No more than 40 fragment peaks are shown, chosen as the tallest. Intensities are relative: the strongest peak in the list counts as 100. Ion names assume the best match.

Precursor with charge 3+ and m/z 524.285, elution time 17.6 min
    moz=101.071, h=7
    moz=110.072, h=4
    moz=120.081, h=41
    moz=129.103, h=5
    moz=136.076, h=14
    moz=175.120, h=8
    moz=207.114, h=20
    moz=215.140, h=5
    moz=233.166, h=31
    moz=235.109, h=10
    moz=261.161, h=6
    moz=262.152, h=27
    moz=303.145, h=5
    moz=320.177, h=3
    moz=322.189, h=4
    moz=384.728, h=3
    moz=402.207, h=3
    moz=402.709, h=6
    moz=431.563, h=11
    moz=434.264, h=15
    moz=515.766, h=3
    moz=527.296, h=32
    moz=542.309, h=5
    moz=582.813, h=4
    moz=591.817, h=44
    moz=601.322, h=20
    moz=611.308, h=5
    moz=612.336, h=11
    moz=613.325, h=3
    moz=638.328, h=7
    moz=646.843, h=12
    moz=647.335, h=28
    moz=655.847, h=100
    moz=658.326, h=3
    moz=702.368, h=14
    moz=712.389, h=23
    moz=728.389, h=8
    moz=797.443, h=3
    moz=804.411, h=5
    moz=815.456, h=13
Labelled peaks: 175.120 (y1); 384.728 (y7^2+); 434.264 (y8^2+); 527.296 (y10^2+); 591.817 (y11^2+); 655.847 (y12^2+); 712.389 (y13^2+); 261.161 (b2); 582.813 (y11-H2O^2+); 646.843 (y12-H2O^2+); 647.335 (y12-NH3^2+); 233.166 (a2); 101.071 (imm(Q)); 120.081 (imm(F))
Peptide: FLQEGEVRPVGSPR
P(correct): 99%
Modifications: none | Share of listed intensity explained: 62% | Bond coverage: 7 of 13 | Protein: Sigma-54 dependent transcriptional regulator/response regulator (DVU_0946, Q72DI3) | Observed mass: 1569.833 Da

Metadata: Organisms in this study: Nitratidesulfovibrio vulgaris str. Hildenborough and Methanococcus maripaludis S2. Recorded for this sample: material: whole cells; medium: CCMA medium, anaerobic, 37 °C; time: stationary phase. The protease used was trypsin. Mass spectrometer Orbitrap Exploris 480, fragmentation HCD.